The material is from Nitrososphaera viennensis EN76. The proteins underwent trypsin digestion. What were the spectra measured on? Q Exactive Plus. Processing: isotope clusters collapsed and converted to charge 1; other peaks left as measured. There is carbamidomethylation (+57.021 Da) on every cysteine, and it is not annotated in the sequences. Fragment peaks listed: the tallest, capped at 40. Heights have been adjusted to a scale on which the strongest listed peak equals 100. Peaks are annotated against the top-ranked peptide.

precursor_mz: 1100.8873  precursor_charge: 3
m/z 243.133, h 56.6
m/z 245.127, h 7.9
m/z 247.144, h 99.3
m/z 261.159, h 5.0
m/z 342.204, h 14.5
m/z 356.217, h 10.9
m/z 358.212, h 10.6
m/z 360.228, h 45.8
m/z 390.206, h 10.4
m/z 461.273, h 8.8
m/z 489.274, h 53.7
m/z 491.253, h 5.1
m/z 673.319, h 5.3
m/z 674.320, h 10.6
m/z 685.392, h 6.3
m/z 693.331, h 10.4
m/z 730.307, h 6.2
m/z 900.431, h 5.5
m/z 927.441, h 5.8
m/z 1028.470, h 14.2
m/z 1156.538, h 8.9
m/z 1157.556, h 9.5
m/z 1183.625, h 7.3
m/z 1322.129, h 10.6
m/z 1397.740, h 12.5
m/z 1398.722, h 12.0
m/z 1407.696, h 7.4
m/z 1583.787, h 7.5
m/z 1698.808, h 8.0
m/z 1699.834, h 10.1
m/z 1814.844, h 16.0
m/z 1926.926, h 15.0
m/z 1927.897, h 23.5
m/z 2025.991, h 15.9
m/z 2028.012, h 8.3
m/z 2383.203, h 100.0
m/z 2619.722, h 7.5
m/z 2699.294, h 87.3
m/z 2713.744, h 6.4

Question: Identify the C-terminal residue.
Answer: Arginine, written R.

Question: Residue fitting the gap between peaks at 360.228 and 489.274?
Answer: Gap 129.046: glutamate (E), residue mass 129.043.

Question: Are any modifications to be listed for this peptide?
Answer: Negative.

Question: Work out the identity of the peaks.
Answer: 390.206 (y3) | 491.253 (y4) | 693.331 (y6) | 927.441 (y8) | 1028.470 (y9) | 1156.538 (y10) | 1397.740 (y12) | 1583.787 (y14) | 1698.808 (y15) | 1926.926 (y17) | 2025.991 (y18) | 2383.203 (y21) | 2699.294 (y25) | 247.144 (b2) | 360.228 (b3) | 489.274 (b4) | 245.127 (y2-NH3) | 900.431 (b9-H2O) | 1699.834 (b16-H2O) | 461.273 (a4) | 243.133 (LE internal) | 261.159 (FI internal) | 342.204 (VLE internal) | 356.217 (LEL internal) | 358.212 (PFI internal) | 685.392 (PFIVLD internal)

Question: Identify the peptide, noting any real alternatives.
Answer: FVLELGGSDPFIVLDDADLKQTAYMATQSR (very high)

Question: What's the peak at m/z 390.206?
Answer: That peak, m/z 390.206, is y3: the last 3 residues (QSR), charge 1+.